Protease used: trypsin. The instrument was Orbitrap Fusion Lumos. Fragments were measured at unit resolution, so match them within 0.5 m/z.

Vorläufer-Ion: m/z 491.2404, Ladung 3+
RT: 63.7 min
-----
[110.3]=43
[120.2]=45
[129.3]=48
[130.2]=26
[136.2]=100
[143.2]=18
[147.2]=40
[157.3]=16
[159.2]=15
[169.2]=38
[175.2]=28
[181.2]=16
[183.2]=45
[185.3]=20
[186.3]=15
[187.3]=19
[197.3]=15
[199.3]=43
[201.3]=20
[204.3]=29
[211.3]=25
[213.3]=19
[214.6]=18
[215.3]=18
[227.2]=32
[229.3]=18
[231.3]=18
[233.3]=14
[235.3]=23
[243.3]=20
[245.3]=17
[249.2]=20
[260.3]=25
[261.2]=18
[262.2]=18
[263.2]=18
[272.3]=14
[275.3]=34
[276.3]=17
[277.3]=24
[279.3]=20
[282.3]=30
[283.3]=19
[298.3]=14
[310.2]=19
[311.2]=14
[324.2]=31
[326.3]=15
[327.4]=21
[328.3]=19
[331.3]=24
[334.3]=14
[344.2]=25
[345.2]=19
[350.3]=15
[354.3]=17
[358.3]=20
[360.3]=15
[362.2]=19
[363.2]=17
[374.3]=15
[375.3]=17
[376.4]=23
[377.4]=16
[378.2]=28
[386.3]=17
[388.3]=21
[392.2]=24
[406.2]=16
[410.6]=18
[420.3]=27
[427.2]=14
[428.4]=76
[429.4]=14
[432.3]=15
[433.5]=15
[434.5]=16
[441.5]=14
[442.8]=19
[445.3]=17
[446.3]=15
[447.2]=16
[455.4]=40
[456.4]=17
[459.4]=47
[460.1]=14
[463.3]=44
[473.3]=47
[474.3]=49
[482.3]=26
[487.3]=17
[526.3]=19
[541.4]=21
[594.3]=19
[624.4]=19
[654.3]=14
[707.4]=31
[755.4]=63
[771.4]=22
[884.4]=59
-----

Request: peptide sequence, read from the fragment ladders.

The precursor has m/z 491.2404 and charge 3+, which gives a neutral mass of 1470.699 Da.

y ions read from the C-terminal end; the starting point is water plus a proton (19.018):
y1 147.2: +128.2 = K/Q
y2 260.3: +113.1 = L/I
y3 331.3: +71.0 = A
y4 428.4: +97.1 = P
y5 541.4: +113.0 = L/I
From: last y ion; to: whole peptide (MH+); difference: 930.3 = a gap that this step does not resolve

b ions read from the N-terminal end; the starting point is a proton (1.007):
b2 324.2: +323.2 = tentatively C(+57.02) + Y, or H + W, order unknown
b3 455.4: +131.2 = M
b4 526.3: +70.9 = A
b5 654.3: +128.0 = K/Q

b 654.3 plus y 541.4 differs from the neutral mass plus two protons by 277.0 = tentatively N + Y, order unknown

Result: <gap 323.2>MA(K/Q)<gap 277.0>LPAL(K/Q), incomplete where a mass is shown. L stands for leucine or isoleucine, which have the same mass.

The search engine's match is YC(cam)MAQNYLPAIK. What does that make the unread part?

YC(cam) accounts for the 323.2 gap (calc. 323.094).
NY accounts for the 277.0 gap (calc. 277.106).
The peptide's calculated mass is 1470.700 Da.

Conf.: very high
Marked peaks: y1-H2O at 129.3 | imm. Y at 136.2 | y1 at 147.2 | y2 at 260.3 | b2 at 324.2 | y3 at 331.3 | a3 at 427.2 | y4 at 428.4 | y4 M+1 at 429.4 | b3 at 455.4 | y8++ at 474.3 | b4 at 526.3 | y5 at 541.4 | b5 at 654.3